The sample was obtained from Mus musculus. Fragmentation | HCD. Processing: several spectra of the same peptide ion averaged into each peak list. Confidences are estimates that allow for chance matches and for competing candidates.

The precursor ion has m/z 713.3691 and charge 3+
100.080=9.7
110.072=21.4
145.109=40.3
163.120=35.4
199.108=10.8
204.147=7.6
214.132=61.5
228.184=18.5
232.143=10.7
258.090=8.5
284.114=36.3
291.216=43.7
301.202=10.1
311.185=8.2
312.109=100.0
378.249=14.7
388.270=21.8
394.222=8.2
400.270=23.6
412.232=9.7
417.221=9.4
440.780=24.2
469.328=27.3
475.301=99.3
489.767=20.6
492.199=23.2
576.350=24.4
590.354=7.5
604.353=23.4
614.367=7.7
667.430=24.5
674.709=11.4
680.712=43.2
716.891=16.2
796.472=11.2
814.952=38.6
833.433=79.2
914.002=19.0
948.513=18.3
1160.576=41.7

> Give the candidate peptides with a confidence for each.
(itraq4)-S(ph)PTPVK(itraq4)PTEPC(cam)TPSK(itraq4)
Estimated confidence: 99%
Other contenders: none found

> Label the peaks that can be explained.
145.109  intact tag
199.108  internal PT
258.090  internal PC(cam)
284.114  a1
291.216  y1
311.185  b2-H3PO4
312.109  b1
378.249  y2
412.232  b3-H3PO4
417.221  y6^2
440.780  b6-H3PO4^2
469.328  internal PVK(itraq4)
475.301  y3
489.767  b6^2
492.199  b3-H2O
576.350  y4
604.353  b9-H3PO4^2
667.430  internal PTPVK(itraq4)
680.712  precursor-H3PO4^3
716.891  y10^2
796.472  internal PVK(itraq4)PTE
814.952  y12^2
833.433  y6
914.002  y14^2
1160.576  y9

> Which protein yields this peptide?
BCL-6 corepressor-like protein 1 (Bcorl1, A2AQH4), residues 1448 to 1462.

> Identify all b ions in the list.
b1 and b6.

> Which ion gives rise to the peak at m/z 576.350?
The peak at m/z 576.350 is the ion y4, which here means the last 4 residues (TPSK), charge 1+.